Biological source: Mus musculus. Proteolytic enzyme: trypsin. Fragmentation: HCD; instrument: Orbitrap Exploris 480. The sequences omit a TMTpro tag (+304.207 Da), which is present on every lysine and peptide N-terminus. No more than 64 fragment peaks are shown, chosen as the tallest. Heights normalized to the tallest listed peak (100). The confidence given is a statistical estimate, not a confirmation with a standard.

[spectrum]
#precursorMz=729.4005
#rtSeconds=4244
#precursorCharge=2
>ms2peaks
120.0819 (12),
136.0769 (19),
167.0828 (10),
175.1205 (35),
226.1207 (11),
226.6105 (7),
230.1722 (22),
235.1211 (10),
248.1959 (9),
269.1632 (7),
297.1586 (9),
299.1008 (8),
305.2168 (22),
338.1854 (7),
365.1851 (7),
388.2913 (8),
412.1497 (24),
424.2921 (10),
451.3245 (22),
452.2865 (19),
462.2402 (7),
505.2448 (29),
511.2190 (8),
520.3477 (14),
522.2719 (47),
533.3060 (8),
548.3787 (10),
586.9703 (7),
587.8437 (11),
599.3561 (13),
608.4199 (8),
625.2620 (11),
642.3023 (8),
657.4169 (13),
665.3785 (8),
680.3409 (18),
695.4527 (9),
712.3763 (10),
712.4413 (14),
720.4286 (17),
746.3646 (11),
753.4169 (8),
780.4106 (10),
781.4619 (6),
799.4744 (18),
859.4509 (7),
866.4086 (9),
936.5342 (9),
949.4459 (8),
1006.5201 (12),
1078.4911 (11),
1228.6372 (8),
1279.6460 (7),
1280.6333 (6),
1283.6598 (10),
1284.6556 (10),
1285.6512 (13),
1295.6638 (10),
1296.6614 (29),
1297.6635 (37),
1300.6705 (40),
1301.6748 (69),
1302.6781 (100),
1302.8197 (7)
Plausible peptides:
  FFLSHPSYR 0.99
Modifications: only the fixed ones | Formula: C64[13C]7H101N15[15N]2O16 | Theoretical neutral mass: 1456.7788 Da | Share of listed intensity explained: 30% | Cleavages seen: 7 of 8 | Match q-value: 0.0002 | Organism: Mus musculus | Neutral mass: 1456.786 Da
Fragment matches:
175.12 → y1
338.19 → y2
522.27 → y4
746.36 → y6
859.45 → y7
1006.52 → y8
452.29 → b1
599.36 → b2
712.44 → b3
799.47 → b4
936.53 → b5
505.24 → y4-NH3
642.30 → y5-NH3
781.46 → b4-H2O
424.29 → a1
120.08 → Imm-F
136.08 → Imm-Y
305.22 → whole tag